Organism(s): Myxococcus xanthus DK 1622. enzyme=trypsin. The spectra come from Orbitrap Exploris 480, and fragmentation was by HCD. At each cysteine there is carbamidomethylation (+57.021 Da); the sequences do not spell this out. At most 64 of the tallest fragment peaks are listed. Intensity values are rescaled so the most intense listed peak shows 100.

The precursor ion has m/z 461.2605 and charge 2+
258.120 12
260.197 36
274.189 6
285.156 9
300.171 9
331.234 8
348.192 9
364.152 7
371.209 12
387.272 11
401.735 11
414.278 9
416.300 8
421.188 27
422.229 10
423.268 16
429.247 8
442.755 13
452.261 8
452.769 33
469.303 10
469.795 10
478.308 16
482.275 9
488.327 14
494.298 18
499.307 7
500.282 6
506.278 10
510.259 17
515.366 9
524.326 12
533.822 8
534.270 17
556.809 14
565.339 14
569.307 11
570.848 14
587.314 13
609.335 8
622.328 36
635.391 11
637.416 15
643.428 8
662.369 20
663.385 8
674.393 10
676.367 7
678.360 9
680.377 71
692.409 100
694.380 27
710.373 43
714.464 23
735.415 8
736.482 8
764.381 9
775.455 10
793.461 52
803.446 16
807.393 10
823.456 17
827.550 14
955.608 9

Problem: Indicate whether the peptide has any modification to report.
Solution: No, there is none to report.

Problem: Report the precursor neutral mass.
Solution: (m/z − 1.00728) × 2 = 920.506 Da.

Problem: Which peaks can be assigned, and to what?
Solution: y2 at 274.189 | y3 at 387.272 | y7-H2O(2+) at 401.735 | prec-H2O(2+) at 452.261 | y4 at 488.327 | y5 at 635.391 | y6-H2O at 674.393 | y6 at 692.409 | y7-NH3 at 803.446

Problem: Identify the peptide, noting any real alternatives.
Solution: TQGFTLVR
Estimated probability: 99%
Runners-up: none in contention

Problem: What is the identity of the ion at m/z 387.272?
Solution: Ion y3 is the peak at m/z 387.272: the last 3 residues (LVR), charge 1+.

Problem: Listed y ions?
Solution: y2, y3, y4, y5 and y6.

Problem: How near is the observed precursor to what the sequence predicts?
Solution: The error is -1.6 ppm relative to the theoretical m/z of 461.2613.